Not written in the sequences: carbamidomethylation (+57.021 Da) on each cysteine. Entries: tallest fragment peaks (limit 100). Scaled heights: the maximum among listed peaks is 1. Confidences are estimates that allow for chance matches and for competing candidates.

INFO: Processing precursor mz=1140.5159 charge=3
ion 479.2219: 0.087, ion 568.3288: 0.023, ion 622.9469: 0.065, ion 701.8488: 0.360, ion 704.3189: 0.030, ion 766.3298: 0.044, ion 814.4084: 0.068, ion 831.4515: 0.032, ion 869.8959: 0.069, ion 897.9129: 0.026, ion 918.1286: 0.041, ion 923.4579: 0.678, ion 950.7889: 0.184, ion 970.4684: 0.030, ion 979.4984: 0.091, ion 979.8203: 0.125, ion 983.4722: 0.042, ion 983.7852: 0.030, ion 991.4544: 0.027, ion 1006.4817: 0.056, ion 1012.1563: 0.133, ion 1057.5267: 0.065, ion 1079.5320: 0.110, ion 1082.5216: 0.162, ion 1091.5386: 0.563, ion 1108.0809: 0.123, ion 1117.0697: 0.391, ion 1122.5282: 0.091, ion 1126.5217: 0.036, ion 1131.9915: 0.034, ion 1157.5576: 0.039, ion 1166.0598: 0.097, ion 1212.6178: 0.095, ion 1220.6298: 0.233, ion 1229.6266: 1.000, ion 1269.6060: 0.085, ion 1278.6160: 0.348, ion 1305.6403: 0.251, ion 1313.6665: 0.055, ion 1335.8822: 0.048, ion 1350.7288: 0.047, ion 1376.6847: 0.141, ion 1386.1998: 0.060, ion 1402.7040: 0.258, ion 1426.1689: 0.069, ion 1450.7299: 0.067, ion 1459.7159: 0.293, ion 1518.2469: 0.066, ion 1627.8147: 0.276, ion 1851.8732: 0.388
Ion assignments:
568.3288: y5
923.4579: y8
1079.5320: y10
1305.6403: y12
1402.7040: y13
701.8488: y13++
1459.7159: y14
1627.8147: y16
814.4084: y16++
897.9129: y17++
1166.0598: y22++
1278.6160: y24++
1117.0697: y22-H3PO4++
1157.5576: y22-NH3++
1229.6266: y24-H3PO4++
1269.6060: y24-H2O++
1426.1689: y28-NH3++
766.3298: b9-H3PO4
991.4544: b11-H3PO4
Proposed peptides:
- GTEPS[+79.9663]PGGTPQPSRPVS[+79.9663]PAGPPEGVPEEAQPPR: 65%
- GT[+79.9663]EPSPGGTPQPSRPVS[+79.9663]PAGPPEGVPEEAQPPR: 15%
- GTEPSPGGT[+79.9663]PQPSRPVS[+79.9663]PAGPPEGVPEEAQPPR: 5%
The peaks do not settle the modification site.
Taxon: Homo sapiens
Precursor neutral mass: 3418.526 Da

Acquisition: Species: Homo sapiens. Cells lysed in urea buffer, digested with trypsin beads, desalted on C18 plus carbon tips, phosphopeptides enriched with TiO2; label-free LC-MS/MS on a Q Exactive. Conditions of this sample: strain: MV4-11; material: acute myeloid leukaemia cell line cells; health: acute myeloid leukaemia; treatment: cytarabine; dose: 2 µM; time: 2 h; extract: phosphopeptide enrichment (TiO2). Protease: trypsin. Measurements were performed with Q Exactive as the instrument.